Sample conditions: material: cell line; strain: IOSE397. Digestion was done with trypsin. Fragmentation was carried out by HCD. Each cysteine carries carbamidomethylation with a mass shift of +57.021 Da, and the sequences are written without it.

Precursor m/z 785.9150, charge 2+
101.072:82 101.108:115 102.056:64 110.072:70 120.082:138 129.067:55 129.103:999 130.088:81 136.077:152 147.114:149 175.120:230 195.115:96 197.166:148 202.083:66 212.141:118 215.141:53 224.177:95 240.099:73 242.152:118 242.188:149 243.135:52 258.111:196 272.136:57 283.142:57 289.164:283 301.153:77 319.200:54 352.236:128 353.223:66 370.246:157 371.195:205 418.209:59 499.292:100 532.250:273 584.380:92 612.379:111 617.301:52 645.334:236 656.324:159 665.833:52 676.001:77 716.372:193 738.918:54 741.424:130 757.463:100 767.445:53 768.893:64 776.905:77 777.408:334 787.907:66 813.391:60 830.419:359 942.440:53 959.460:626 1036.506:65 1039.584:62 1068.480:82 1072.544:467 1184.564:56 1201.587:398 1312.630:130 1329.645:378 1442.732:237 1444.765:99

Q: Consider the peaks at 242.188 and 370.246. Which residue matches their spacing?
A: Taking the difference yields 128.058, in agreement with glutamine (Q), residue mass 128.059.

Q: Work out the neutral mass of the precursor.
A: 1569.815 Da, the result of (m/z minus 1.00728) times 2.

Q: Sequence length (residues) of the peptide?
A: 13 residues long.

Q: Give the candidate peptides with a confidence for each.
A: KLQEIENAINENR (very strong, 99%)

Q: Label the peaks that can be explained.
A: {"imm. Q": 101.072, "a1": 101.108, "imm. E": 102.056, "y1": 175.120, "EI-CO internal": 215.141, "b2-H2O": 224.177, "QE-H2O internal": 240.099, "LQ internal": 242.152, "b2": 242.188, "EI internal": 243.135, "QE internal": 258.111, "y2-NH3": 272.136, "y2": 289.164, "b3-H2O": 352.236, "b3-NH3": 353.223, "b3": 370.246, "LQE internal": 371.195, "y3": 418.209, "b4": 499.292, "y4": 532.250, "a5": 584.380, "b5": 612.379, "y5": 645.334, "y11-H2O 2+": 656.324, "y6": 716.372, "b6": 741.424, "precursor-H2O 2+": 776.905, "precursor-NH3 2+": 777.408, "y7-NH3": 813.391, "y7": 830.419, "y8-NH3": 942.440, "y8": 959.460, "b9": 1039.584, "y9": 1072.544, "y10-NH3": 1184.564, "y10": 1201.587, "y11-NH3": 1312.630, "y11": 1329.645, "y12": 1442.732}